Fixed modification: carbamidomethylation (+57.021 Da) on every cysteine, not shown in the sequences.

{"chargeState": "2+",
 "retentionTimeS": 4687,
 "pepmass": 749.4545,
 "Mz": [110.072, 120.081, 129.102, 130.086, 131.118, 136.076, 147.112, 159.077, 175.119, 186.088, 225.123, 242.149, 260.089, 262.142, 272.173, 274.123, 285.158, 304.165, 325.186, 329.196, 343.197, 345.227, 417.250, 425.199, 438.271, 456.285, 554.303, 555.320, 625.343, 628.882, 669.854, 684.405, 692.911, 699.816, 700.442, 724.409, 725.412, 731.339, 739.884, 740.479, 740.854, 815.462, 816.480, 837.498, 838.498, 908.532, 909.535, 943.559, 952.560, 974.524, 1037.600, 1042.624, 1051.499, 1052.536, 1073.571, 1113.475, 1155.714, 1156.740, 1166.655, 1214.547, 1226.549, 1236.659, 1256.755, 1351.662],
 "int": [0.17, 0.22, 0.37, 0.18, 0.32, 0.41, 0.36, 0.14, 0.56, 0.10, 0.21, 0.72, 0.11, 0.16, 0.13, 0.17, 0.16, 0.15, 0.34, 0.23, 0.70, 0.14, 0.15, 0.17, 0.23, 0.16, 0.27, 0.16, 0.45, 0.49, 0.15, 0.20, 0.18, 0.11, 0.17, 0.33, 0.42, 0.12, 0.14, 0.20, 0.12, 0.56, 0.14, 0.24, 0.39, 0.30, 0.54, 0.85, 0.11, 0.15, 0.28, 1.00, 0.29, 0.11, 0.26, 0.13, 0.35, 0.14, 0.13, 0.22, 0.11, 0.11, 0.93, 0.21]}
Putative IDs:
#1 IQTIVKDELIAVR | 50%
#2 IQTIVKDELLAVR | 50%
Precursor neutral mass: 1496.894 Da
Fragment ions, assuming the first: 175.119 y1 | 225.123 b2-NH3 | 242.149 b2 | 325.186 b3-H2O | 343.197 b3 | 345.227 y3 | 438.271 b4-H2O | 456.285 b4 | 628.882 y11^2 | 684.405 y12-NH3^2 | 692.911 y12^2 | 700.442 y6 | 815.462 y7 | 943.559 y8 | 1042.624 y9 | 1155.714 y10 | 1256.755 y11

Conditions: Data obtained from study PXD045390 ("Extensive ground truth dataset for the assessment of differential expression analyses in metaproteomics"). The digesting enzyme was trypsin. Setup: Orbitrap Exploris 480, HCD.